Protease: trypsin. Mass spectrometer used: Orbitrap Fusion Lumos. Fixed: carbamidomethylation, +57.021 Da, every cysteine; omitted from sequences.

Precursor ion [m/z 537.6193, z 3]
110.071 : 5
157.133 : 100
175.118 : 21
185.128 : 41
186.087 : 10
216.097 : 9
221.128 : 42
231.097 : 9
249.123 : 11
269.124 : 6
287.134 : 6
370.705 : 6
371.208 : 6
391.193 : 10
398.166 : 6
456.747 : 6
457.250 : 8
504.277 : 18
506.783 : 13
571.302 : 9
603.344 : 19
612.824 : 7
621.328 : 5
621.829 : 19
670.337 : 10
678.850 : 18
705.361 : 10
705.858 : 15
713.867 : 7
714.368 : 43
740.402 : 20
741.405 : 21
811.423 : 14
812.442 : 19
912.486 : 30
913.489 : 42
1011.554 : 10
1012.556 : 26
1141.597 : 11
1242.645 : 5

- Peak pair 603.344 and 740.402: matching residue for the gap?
  gap=137.058; residue=histidine (H); residue mass=137.059

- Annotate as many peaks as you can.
  110.071 H immonium, 157.133 a2, 175.118 y1, 185.128 b2, 186.087 int(AN), 216.097 int(NT), 231.097 int(TQ[Deamidated]), 269.124 int(ANT-H2O), 287.134 int(ANT), 370.705 y6++, 391.193 y3, 456.747 y8++, 504.277 y4, 603.344 y5, 621.328 y11++, 713.867 y13++, 740.402 y6, 912.486 y8, 1011.554 y9

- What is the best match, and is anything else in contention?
  - ALANTQ[Deamidated]VTAHVITDR	0.90
- ALAN[Deamidated]TQVTAHVITDR	0.05

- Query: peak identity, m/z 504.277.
  It is y4 at m/z 504.277: the last 4 residues (ITDR), charge 1+.

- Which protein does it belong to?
  Methanogen extracellular protein (TIGR04279 family) (MMP0369, Q6M0A2), residues 413 to 427.